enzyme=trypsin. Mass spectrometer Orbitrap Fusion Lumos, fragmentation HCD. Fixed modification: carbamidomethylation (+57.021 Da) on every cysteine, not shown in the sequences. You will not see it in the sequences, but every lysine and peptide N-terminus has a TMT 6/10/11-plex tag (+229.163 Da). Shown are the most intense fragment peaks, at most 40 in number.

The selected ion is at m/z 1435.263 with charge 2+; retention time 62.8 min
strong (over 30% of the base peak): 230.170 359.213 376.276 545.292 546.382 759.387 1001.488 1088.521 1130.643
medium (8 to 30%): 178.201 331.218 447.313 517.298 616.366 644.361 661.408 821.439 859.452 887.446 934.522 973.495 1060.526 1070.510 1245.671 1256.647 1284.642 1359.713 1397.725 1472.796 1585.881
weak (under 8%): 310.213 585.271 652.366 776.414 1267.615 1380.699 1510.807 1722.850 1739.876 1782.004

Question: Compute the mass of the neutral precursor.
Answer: The calculation (m/z − 1.00728) × 2 returns 2868.511 Da.

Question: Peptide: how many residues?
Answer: The peptide has 21 residues.

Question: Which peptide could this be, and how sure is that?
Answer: EWVDQNSPVLLNDPVLCDVAK
Posterior probability: 99%

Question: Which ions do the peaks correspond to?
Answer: 1130.643 y8+ | 759.387 b4+ | 545.292 b2+ | 1001.488 b6+ | 359.213 b1+ | 1088.521 b7+ | 546.382 y3+ | 230.170 cleaved tag | 376.276 y1+ | 887.446 b5+ | 934.522 y6+ | 447.313 y2+ | 821.439 y5+ | 644.361 b3+ | 1284.642 b9+ | 1359.713 y10+ | 1397.725 b10+ | 1060.526 a7+ | 1070.510 b7-H2O+ | 517.298 a2+ | 1245.671 y9+ | 331.218 a1+ | 973.495 a6+ | 1472.796 y11+ | 616.366 a3+ | 1585.881 y12+ | 661.408 y4+ | 1256.647 a9+ | 859.452 a5+ | 652.366 int(PVLLND) | 1739.876 b13+ | 1782.004 y14+ | 1510.807 b11+ | 310.213 int(PVL) | 1267.615 b9-NH3+ | 585.271 int(PVLCD) | 1722.850 b13-NH3+ | 1380.699 b10-NH3+

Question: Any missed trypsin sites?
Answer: Zero.

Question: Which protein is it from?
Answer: Aldo-keto reductase family 1 member C13 (Akr1c13, Q8VC28), residues 226 to 246 (not unique: other genes encoding it, 1).

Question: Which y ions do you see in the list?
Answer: y1, y2, y3, y4, y5, y6, y8, y9, y10, y11, y12 and y14.

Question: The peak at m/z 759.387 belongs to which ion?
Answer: Peak m/z 759.387 -> b4+: the first 4 residues (EWVD), charge 1+.